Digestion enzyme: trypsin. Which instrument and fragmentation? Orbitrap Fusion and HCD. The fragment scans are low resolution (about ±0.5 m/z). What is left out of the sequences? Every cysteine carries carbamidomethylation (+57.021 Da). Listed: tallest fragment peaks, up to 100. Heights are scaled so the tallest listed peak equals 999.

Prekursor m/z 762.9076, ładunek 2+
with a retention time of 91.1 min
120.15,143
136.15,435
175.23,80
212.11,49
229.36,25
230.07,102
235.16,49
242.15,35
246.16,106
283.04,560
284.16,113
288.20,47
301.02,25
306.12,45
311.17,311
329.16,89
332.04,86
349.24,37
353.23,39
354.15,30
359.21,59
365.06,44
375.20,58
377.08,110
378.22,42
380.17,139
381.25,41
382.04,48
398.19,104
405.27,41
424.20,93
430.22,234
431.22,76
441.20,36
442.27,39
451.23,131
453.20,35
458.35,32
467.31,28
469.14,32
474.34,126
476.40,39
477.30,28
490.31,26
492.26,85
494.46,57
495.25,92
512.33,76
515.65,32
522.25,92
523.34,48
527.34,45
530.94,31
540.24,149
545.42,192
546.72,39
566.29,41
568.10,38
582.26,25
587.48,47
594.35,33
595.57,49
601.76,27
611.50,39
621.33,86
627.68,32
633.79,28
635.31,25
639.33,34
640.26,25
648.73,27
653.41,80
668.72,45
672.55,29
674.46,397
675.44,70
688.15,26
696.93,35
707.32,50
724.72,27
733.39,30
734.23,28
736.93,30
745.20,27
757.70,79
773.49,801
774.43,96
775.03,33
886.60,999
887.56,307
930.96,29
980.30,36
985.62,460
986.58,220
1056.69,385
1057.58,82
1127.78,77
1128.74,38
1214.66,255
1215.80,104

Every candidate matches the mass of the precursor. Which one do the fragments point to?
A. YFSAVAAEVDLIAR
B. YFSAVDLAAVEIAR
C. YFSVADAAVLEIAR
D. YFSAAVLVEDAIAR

D. b and y ions that find a matching peak: 13 for A, 12 for B, 9 for C and 18 for D.

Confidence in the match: near certain
Peak assignments: 886.60 [y8], 773.49 [y7], 283.04 [a2], 985.62 [y9], 674.46 [y6], 1056.69 [y10], 311.17 [b2], 887.56 [y8 iso1], 1214.66 [y12], 430.22 [y4], 986.58 [y9 iso1], 545.42 [y5], 540.24 [b5], 120.15 [immonium F], 380.17 [b3-18], 451.23 [b4-18], 246.16 [y2], 398.19 [b3], 1215.80 [y12 iso1], 774.43 [y7 iso1], 522.25 [b5-18], 621.33 [b6-18], 1057.58 [y10 iso1], 175.23 [y1], 431.22 [y4 iso1], 512.33 [a5], 675.44 [y6 iso1], 359.21 [y3], 527.34 [y5-18], 381.25 [b3-18 iso1], 441.20 [a4], 639.33 [b6]